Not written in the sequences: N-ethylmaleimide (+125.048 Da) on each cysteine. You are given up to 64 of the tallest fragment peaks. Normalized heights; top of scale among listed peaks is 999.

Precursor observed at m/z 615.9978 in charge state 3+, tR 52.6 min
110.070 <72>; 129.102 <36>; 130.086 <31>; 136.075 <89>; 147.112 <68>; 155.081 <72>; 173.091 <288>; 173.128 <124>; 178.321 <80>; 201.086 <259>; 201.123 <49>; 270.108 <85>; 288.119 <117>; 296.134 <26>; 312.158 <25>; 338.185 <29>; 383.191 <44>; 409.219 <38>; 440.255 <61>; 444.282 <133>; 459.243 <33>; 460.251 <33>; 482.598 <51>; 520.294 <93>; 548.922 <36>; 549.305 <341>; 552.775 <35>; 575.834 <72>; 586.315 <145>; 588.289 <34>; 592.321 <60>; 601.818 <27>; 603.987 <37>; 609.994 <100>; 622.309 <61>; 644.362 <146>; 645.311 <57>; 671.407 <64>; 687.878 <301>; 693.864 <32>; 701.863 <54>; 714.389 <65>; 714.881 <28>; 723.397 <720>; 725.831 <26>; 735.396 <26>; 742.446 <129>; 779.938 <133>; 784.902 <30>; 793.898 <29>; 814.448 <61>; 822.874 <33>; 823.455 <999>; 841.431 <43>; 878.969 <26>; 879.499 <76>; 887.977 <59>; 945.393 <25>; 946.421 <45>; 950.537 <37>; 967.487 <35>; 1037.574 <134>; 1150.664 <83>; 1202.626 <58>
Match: AESIASHLSAHANLPSLK
Estimated probability: 99%
Mods: none | Calculated monoisotopic mass: 1844.9745 Da | Bond coverage: 16 of 17 | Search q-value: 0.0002 | Stretches of unproven order: P15-S16
Matched peaks:
147.112	y1
444.282	y4
671.407	y6
742.446	y7
879.499	y8
440.255	y8 2+
950.537	y9
1037.574	y10
1150.664	y11
575.834	y11 2+
644.362	y12 2+
687.878	y13 2+
723.397	y14 2+
779.938	y15 2+
520.294	y15 3+
823.455	y16 2+
549.305	y16 3+
887.977	y17 2+
592.321	y17 3+
201.086	b2
288.119	b3
967.487	b10
552.775	b11 2+
588.289	b12 2+
645.311	b13 2+
701.863	b14 2+
793.898	b16 2+
129.102	y1-H2O
130.086	y1-NH3
714.389	y14-H2O 2+
714.881	y14-NH3 2+
814.448	y16-H2O 2+
878.969	y17-H2O 2+
270.108	b3-H2O
383.191	b4-H2O
784.902	b16-H2O 2+
841.431	b17-H2O 2+
173.091	a2
609.994	p-H2O 3+
173.128	int SI-CO
201.123	int SI
296.134	int ASH
338.185	int SHL
409.219	int IASH
110.070	imm. H

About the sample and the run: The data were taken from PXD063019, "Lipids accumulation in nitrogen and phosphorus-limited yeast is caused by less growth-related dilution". The study covers Yarrowia lipolytica and Rhodotorula toruloides. The sample: strain: IFO0880; material: cells; method: label-free data-dependent acquisition, Orbitrap Fusion Lumos. Peptides were generated by digestion with trypsin. Precursor fragmentation: HCD.